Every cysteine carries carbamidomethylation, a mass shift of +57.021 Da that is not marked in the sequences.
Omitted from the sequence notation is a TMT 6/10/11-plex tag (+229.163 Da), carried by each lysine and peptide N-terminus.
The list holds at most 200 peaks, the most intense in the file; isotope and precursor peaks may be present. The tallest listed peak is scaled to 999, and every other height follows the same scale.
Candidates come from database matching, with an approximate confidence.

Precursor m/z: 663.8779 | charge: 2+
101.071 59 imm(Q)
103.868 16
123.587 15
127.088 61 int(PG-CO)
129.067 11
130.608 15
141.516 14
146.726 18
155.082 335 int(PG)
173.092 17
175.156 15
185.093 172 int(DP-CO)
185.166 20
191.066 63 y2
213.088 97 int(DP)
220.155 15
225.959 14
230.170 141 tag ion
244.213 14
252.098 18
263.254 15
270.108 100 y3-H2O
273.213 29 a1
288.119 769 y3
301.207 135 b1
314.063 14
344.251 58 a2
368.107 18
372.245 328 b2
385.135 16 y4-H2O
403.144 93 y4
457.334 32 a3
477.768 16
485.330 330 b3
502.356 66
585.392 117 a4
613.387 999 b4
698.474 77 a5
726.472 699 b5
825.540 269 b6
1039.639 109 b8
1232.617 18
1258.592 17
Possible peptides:
#1 AALQLVVDPGD (99%)
Elemental formula: C56[13C]4H100N13[15N]O19
Theoretical neutral mass: 1325.7394 Da
Error: +1.4 ppm
Explained intensity: 93%
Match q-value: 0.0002
Protein match: Serine/threonine-protein kinase PAK 4 (PAK4, O96013)
Protein positions: 306-316
Protein's organism: Homo sapiens
Termini: one end was not made by the enzyme
Order taken from the database: G10-D11

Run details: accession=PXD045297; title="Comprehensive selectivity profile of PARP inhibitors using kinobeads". Taxon: Homo sapiens. Digestion: trypsin.